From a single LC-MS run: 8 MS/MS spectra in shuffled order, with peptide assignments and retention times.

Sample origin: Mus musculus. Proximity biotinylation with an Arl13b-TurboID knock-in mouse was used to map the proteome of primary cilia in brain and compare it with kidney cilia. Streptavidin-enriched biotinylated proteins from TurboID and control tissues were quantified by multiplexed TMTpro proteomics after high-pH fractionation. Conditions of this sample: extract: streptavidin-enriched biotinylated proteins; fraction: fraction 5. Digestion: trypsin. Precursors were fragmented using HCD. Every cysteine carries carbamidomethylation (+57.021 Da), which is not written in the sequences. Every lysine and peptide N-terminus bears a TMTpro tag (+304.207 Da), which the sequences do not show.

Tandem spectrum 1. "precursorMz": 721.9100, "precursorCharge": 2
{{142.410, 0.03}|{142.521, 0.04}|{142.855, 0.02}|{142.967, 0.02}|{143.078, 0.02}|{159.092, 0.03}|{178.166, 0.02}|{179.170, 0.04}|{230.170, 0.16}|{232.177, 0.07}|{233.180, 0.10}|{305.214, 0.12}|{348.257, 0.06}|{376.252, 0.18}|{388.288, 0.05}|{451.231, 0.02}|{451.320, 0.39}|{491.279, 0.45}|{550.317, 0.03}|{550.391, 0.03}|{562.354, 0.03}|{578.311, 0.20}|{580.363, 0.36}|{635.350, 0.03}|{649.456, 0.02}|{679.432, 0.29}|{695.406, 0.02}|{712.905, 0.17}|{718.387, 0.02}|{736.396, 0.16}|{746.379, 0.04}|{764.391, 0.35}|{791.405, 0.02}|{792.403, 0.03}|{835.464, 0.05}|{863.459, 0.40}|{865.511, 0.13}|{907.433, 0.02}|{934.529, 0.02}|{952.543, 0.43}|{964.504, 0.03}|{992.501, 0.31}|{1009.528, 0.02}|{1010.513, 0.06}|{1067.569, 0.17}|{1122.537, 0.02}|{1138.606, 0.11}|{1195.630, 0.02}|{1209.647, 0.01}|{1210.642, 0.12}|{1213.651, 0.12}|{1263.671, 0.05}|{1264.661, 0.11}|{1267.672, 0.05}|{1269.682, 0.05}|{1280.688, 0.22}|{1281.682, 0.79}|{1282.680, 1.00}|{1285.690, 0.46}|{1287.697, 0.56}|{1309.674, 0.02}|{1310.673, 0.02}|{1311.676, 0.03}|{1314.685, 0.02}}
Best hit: ADSWVEK 0.99
Assigned peaks:
| m/z | ion |
|---|---|
| 159.092 | imm W |
| 305.214 | whole tag |
| 348.257 | a1 |
| 376.252 | b1 |
| 451.320 | y1 |
| 491.279 | b2 |
| 550.317 | a3 |
| 562.354 | y2-H2O |
| 578.311 | b3 |
| 580.363 | y2 |
| 679.432 | y3 |
| 712.905 | p-H2O(2+) |
| 736.396 | a4 |
| 746.379 | b4-H2O |
| 764.391 | b4 |
| 835.464 | a5 |
| 863.459 | b5 |
| 865.511 | y4 |
| 934.529 | y5-H2O |
| 952.543 | y5 |
| 964.504 | a6 |
| 992.501 | b6 |
| 1067.569 | y6 |
tR = 42.2 min

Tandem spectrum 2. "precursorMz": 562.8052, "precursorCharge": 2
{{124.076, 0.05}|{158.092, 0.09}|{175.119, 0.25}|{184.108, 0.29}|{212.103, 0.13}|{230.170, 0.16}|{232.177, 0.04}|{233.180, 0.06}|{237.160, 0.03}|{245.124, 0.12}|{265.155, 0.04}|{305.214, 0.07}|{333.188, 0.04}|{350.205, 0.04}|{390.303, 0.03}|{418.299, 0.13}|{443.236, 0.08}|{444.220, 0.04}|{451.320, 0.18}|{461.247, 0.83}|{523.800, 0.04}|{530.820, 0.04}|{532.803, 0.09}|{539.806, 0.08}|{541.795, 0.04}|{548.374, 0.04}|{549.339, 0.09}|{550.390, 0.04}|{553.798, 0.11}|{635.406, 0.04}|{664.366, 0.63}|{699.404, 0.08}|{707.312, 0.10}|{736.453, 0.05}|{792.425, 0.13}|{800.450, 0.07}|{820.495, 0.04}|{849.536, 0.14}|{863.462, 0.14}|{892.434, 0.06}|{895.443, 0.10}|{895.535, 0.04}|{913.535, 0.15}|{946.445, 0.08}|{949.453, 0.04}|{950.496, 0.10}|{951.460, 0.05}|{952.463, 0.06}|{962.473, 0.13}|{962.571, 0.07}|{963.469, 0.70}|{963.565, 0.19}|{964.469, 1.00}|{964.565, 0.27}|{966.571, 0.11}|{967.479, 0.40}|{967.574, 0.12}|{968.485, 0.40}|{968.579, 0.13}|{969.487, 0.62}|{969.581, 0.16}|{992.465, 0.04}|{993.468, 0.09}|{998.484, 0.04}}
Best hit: LMDQASR 0.99
Assigned peaks:
| m/z | ion |
|---|---|
| 158.092 | y1-NH3 |
| 175.119 | y1 |
| 245.124 | y2-NH3 |
| 305.214 | whole tag |
| 333.188 | y3 |
| 390.303 | a1 |
| 418.299 | b1 |
| 443.236 | y4-H2O |
| 444.220 | y4-NH3 |
| 461.247 | y4 |
| 549.339 | b2 |
| 553.798 | p-H2O(2+) |
| 664.366 | b3 |
| 707.312 | y6 |
| 792.425 | b4 |
| 863.462 | b5 |
| 950.496 | b6 |
tR = 21.0 min

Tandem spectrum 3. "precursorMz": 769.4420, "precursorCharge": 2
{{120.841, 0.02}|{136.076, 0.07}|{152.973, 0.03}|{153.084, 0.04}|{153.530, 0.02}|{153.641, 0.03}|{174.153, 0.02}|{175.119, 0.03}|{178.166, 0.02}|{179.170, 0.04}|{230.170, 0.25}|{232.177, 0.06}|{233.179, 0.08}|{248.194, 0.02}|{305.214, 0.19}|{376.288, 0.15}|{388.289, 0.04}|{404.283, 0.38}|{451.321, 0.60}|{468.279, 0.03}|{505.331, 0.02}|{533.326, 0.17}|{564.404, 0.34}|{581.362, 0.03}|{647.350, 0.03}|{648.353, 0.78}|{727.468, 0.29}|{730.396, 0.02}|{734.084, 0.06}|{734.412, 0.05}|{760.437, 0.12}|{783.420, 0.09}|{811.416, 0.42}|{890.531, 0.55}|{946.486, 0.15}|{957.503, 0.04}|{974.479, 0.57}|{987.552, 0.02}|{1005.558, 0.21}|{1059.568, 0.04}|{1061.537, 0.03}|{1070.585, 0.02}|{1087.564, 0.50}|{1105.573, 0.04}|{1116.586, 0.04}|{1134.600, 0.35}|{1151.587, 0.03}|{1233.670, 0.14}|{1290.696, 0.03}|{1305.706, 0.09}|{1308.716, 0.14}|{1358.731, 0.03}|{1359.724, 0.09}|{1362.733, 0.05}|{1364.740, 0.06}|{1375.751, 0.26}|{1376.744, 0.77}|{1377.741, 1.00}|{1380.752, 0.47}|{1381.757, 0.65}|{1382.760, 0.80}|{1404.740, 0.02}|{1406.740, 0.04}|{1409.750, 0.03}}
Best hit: VEDYYLK 0.99
Assigned peaks:
| m/z | ion |
|---|---|
| 136.076 | imm Y |
| 305.214 | whole tag |
| 376.288 | a1 |
| 404.283 | b1 |
| 451.321 | y1 |
| 505.331 | a2 |
| 533.326 | b2 |
| 564.404 | y2 |
| 648.353 | b3 |
| 727.468 | y3 |
| 760.437 | p-H2O(2+) |
| 783.420 | a4 |
| 811.416 | b4 |
| 890.531 | y4 |
| 946.486 | a5 |
| 974.479 | b5 |
| 987.552 | y5-H2O |
| 1005.558 | y5 |
| 1059.568 | a6 |
| 1087.564 | b6 |
| 1116.586 | y6-H2O |
| 1134.600 | y6 |
tR = 56.8 min

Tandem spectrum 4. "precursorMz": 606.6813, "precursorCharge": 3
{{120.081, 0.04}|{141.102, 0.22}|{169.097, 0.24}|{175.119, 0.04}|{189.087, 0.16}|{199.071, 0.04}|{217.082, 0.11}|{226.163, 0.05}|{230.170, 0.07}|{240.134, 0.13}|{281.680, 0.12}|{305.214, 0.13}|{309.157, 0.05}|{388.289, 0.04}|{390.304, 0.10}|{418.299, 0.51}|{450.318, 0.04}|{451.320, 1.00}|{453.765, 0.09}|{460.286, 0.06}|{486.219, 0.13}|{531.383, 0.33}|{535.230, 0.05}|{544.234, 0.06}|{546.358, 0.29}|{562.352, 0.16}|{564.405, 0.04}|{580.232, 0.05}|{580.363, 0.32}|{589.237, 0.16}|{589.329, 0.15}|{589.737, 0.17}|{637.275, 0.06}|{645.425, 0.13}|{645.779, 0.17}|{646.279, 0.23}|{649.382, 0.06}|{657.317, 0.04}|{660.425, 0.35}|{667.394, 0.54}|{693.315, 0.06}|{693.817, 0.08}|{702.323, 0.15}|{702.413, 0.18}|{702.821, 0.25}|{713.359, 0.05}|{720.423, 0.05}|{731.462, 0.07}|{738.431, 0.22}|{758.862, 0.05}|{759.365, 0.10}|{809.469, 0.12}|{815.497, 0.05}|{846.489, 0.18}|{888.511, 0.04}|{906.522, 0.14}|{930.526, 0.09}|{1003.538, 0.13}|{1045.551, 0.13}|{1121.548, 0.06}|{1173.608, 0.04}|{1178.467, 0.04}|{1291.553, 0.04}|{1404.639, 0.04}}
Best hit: IQVQDDLLETLAR 0.99
Assigned peaks:
| m/z | ion |
|---|---|
| 175.119 | y1 |
| 305.214 | whole tag |
| 390.304 | a1 |
| 418.299 | b1 |
| 460.286 | y4 |
| 546.358 | b2 |
| 589.329 | y5 |
| 645.425 | b3 |
| 702.413 | y6 |
| 815.497 | y7 |
| 888.511 | b5 |
| 930.526 | y8 |
| 1003.538 | b6 |
| 1045.551 | y9 |
| 1173.608 | y10 |
tR = 77.7 min

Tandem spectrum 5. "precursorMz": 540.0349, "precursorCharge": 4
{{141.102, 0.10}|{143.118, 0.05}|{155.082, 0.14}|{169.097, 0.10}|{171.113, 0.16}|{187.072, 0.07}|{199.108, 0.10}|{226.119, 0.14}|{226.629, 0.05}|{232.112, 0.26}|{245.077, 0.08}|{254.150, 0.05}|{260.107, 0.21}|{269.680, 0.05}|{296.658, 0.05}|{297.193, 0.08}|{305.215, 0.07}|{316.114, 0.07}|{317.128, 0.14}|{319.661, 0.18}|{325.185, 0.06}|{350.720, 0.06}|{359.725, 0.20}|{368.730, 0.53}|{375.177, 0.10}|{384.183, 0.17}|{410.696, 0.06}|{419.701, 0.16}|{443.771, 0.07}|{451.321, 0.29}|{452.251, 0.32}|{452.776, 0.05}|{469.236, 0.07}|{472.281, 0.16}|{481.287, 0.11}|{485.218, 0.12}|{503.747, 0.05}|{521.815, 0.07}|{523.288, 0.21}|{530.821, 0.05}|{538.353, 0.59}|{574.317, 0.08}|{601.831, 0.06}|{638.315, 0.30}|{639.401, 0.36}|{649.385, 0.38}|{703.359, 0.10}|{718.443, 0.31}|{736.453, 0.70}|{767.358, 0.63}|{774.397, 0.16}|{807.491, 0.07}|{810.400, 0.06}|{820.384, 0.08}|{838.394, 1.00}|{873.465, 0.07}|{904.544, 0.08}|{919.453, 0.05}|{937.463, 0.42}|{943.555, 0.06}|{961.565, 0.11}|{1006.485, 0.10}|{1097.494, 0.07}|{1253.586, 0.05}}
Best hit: M[Oxidation]ADEAVCVGPAPTSK 0.99
Assigned peaks:
| m/z | ion |
|---|---|
| 141.102 | int(PA-CO) |
| 143.118 | int(AV-CO) |
| 155.082 | int(GP) |
| 169.097 | int(PA) |
| 171.113 | int(AV) |
| 187.072 | int(AD) |
| 199.108 | int(PT) |
| 226.119 | int(GPA) |
| 232.112 | int(VC-CO) |
| 245.077 | int(DE) |
| 254.150 | int(VGP) |
| 260.107 | int(VC) |
| 269.680 | y2(2+) |
| 305.215 | whole tag |
| 316.114 | int(ADE) |
| 317.128 | int(CVG) |
| 325.185 | int(VGPA) |
| 359.725 | y4-H2O(2+) |
| 368.730 | y4(2+) |
| 443.771 | y6-H2O(2+) |
| 451.321 | y1 |
| 452.251 | b1 |
| 452.776 | y6(2+) |
| 472.281 | y7-H2O(2+) |
| 481.287 | y7(2+) |
| 521.815 | y8-H2O(2+) |
| 523.288 | b2 |
| 530.821 | y8(2+) |
| 538.353 | y2 |
| 574.317 | b3-CH4SO |
| 601.831 | y9-H2O(2+) |
| 638.315 | b3 |
| 639.401 | y3 |
| 703.359 | b4-CH4SO |
| 718.443 | y4-H2O |
| 736.453 | y4 |
| 767.358 | b4 |
| 774.397 | b5-CH4SO |
| 807.491 | y5 |
| 810.400 | a5 |
| 820.384 | b5-H2O |
| 838.394 | b5 |
| 873.465 | b6-CH4SO |
| 904.544 | y6 |
| 919.453 | b6-H2O |
| 937.463 | b6 |
| 943.555 | y7-H2O |
| 961.565 | y7 |
| 1097.494 | b7 |
| 1253.586 | b9 |
tR = 39.2 min

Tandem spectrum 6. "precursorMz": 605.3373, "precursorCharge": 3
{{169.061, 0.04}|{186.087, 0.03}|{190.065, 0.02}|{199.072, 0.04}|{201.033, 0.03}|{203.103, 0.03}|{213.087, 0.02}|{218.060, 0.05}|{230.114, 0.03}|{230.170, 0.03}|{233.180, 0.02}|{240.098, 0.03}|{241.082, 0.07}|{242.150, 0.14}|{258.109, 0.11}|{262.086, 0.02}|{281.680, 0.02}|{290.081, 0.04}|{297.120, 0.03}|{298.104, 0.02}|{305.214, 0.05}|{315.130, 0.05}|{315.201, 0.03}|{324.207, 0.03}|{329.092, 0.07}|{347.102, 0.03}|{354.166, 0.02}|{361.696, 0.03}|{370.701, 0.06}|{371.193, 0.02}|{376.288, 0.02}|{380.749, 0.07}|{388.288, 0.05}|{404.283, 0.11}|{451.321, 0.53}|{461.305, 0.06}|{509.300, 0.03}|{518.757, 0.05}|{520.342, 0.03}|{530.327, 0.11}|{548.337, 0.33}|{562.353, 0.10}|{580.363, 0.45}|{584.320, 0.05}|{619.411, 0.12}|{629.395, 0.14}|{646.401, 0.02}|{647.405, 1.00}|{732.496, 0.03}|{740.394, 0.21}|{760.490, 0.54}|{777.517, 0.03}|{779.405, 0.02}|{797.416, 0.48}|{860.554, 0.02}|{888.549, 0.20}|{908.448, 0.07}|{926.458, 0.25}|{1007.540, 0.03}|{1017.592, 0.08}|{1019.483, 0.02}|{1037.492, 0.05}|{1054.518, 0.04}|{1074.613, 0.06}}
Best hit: VGSVLQEGCEK 0.99
Assigned peaks:
| m/z | ion |
|---|---|
| 190.065 | int(GC-CO) |
| 218.060 | int(GC) |
| 230.114 | int(QE-CO) |
| 240.098 | int(QE-H2O) |
| 242.150 | int(LQ) |
| 258.109 | int(QE) |
| 262.086 | int(CE-CO) |
| 281.680 | y2-H2O(2+) |
| 290.081 | int(CE) |
| 297.120 | int(QEG-H2O) |
| 305.214 | whole tag |
| 315.130 | int(QEG) |
| 329.092 | int(EGC-H2O) |
| 347.102 | int(EGC) |
| 361.696 | y3-H2O(2+) |
| 370.701 | y3(2+) |
| 371.193 | int(LQE) |
| 376.288 | a1 |
| 404.283 | b1 |
| 451.321 | y1 |
| 461.305 | b2 |
| 518.757 | y6-H2O(2+) |
| 520.342 | a3 |
| 530.327 | b3-H2O |
| 548.337 | b3 |
| 562.353 | y2-H2O |
| 580.363 | y2 |
| 619.411 | a4 |
| 629.395 | b4-H2O |
| 647.405 | b4 |
| 732.496 | a5 |
| 740.394 | y3 |
| 760.490 | b5 |
| 779.405 | y4-H2O |
| 797.416 | y4 |
| 860.554 | a6 |
| 888.549 | b6 |
| 908.448 | y5-H2O |
| 926.458 | y5 |
| 1017.592 | b7 |
| 1037.492 | y6-NH3 |
| 1054.518 | y6 |
| 1074.613 | b8 |
tR = 50.6 min

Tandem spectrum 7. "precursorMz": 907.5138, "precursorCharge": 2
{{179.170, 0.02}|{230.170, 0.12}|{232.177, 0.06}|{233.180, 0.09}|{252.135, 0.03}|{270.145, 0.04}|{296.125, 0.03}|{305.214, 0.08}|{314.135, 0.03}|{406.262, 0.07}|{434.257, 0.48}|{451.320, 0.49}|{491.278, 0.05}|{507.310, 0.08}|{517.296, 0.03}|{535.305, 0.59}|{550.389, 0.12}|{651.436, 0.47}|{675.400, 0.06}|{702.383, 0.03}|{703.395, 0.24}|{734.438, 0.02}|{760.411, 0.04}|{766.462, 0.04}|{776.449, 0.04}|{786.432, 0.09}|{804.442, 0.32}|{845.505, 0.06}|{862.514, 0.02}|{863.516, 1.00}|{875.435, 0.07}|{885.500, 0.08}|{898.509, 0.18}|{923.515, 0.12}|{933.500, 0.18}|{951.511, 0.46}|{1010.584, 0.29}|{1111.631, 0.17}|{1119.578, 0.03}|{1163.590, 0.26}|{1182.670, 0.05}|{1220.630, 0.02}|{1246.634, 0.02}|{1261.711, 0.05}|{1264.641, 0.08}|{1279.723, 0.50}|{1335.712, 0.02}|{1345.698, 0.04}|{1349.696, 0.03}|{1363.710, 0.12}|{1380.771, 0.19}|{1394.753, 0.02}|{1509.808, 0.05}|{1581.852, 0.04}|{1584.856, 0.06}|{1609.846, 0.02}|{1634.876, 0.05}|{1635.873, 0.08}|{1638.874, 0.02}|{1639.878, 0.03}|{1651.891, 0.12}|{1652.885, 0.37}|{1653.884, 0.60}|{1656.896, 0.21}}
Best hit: ETPATFPDTVK 0.99
Assigned peaks:
| m/z | ion |
|---|---|
| 252.135 | int(TPA-H2O) |
| 270.145 | int(TPA) |
| 296.125 | int(PDT-H2O) |
| 305.214 | whole tag |
| 314.135 | int(PDT) |
| 406.262 | a1 |
| 434.257 | b1 |
| 451.320 | y1 |
| 507.310 | a2 |
| 517.296 | b2-H2O |
| 535.305 | b2 |
| 550.389 | y2 |
| 651.436 | y3 |
| 675.400 | a4 |
| 703.395 | b4 |
| 766.462 | y4 |
| 776.449 | a5 |
| 786.432 | b5-H2O |
| 804.442 | b5 |
| 845.505 | y5-H2O |
| 863.516 | y5 |
| 898.509 | p-H2O(2+) |
| 923.515 | a6 |
| 933.500 | b6-H2O |
| 951.511 | b6 |
| 1010.584 | y6 |
| 1111.631 | y7 |
| 1163.590 | b8 |
| 1182.670 | y8 |
| 1246.634 | b9-H2O |
| 1261.711 | y9-H2O |
| 1264.641 | b9 |
| 1279.723 | y9 |
| 1335.712 | a10 |
| 1345.698 | b10-H2O |
| 1363.710 | b10 |
| 1380.771 | y10 |
tR = 52.9 min

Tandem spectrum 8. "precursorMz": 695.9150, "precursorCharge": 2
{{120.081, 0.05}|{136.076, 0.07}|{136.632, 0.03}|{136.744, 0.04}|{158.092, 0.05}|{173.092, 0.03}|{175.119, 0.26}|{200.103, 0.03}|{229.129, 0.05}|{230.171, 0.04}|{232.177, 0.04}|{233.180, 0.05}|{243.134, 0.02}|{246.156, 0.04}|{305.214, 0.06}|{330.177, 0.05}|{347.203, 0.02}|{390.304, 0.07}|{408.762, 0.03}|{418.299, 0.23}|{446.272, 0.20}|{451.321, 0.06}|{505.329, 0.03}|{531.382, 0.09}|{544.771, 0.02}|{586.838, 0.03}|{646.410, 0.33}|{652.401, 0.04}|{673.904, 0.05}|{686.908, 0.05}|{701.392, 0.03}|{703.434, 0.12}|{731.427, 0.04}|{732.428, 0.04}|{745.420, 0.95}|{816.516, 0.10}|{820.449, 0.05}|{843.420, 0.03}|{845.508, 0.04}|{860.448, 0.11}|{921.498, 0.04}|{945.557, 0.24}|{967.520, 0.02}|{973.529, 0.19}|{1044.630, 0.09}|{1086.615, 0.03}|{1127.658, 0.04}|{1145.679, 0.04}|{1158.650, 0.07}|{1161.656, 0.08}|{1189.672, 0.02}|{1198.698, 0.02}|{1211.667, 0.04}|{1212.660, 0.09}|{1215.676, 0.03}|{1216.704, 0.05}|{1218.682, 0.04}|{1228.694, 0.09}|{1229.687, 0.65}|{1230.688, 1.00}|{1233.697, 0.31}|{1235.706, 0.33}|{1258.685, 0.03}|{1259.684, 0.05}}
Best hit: LLDGLEVTAR 0.99
Assigned peaks:
| m/z | ion |
|---|---|
| 158.092 | y1-NH3 |
| 173.092 | int(TA) |
| 175.119 | y1 |
| 229.129 | y2-NH3 |
| 243.134 | int(LE) |
| 246.156 | y2 |
| 305.214 | whole tag |
| 330.177 | y3-NH3 |
| 347.203 | y3 |
| 390.304 | a1 |
| 418.299 | b1 |
| 446.272 | y4 |
| 531.382 | b2 |
| 646.410 | b3 |
| 686.908 | p-H2O(2+) |
| 703.434 | b4 |
| 745.420 | y7 |
| 816.516 | b5 |
| 843.420 | y8-NH3 |
| 860.448 | y8 |
| 945.557 | b6 |
| 973.529 | y9 |
| 1044.630 | b7 |
| 1127.658 | b8-H2O |
| 1145.679 | b8 |
| 1198.698 | b9-H2O |
| 1216.704 | b9 |
tR = 70.9 min